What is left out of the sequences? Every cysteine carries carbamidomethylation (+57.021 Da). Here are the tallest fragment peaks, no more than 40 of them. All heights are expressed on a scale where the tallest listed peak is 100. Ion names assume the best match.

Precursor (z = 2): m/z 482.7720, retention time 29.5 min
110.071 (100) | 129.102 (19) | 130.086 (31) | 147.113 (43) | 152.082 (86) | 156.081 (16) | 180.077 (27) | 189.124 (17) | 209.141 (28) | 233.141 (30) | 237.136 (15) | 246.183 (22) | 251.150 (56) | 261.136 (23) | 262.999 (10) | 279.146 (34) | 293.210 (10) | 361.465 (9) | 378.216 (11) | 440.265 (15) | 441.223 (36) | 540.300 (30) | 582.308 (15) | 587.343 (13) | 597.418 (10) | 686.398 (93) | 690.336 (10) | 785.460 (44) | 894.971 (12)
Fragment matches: [(110.07, "imm. H"), (129.10, "y_1-H2O+"), (130.09, "y_1-NH3+"), (147.11, "y_1+"), (152.08, "a_1+"), (180.08, "b_1+"), (209.14, "int. HV-CO"), (237.14, "int. HV"), (246.18, "y_2+"), (251.15, "a_2+"), (261.14, "b_2-H2O+"), (279.15, "b_2+"), (378.22, "b_3+"), (440.27, "y_4+"), (582.31, "b_5+"), (686.40, "y_6+"), (785.46, "y_7+")]
Top hit: [Acetyl]-HVVFGHVK, probability 99%
Modified residues: acetylation on the N-terminus
Mass error: +0.4 ppm
Share of listed intensity explained: 76%
Source protein: Peptidyl-prolyl cis-trans isomerase F, mitochondrial (PPIF, P30405)
Protein positions: 168-175
Protein's organism: Homo sapiens
Stretches of unproven order: none

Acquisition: Species sampled: Homo sapiens. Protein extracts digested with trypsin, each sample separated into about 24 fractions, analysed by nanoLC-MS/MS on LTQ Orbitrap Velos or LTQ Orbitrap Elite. Proteins were proteolysed with trypsin. Fragmentation used: HCD.